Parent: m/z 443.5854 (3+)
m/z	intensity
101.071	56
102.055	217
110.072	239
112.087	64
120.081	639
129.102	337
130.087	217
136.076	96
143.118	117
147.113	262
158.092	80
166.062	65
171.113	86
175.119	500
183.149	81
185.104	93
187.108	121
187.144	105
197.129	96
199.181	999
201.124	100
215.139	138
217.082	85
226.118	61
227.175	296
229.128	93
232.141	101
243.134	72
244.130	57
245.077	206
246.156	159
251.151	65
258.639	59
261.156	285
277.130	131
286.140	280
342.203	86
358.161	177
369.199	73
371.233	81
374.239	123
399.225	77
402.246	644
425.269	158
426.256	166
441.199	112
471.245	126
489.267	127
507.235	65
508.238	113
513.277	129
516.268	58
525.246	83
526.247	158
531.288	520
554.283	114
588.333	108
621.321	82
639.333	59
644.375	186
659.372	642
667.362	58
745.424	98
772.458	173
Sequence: LLDELTLEGVAR
P(correct): 99%
PTMs: none | Chemical formula: C58H101N15O20 | Error: -0.3 ppm | Matched intensity: 43% | From protein: NAD-dependent protein deacetylase sirtuin-2 (SIRT2, Q8IXJ6) | Protein positions: 58-69 | Protein's organism: Homo sapiens
Interpreted peaks: 102.055: immonium E; 112.087: immonium R-NH3; 158.092: y1-NH3+; 175.119: y1+; 199.181: a2+; 227.175: b2+; 229.128: y2-NH3+; 246.156: y2+; 286.140: EGV internal; 342.203: b3+; 358.161: LDE internal; 399.225: LEGV internal; 402.246: y4+; 471.245: b4+; 513.277: y5-H2O+; 531.288: y5+; 644.375: y6+; 667.362: b6-H2O+; 745.424: y7+

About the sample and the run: In terms of species, the sample is from Homo sapiens. Conditions of this sample: material: liver tissue; method: LC-MS/MS, Q Exactive HF. Digestion: trypsin. Fragmentation = HCD.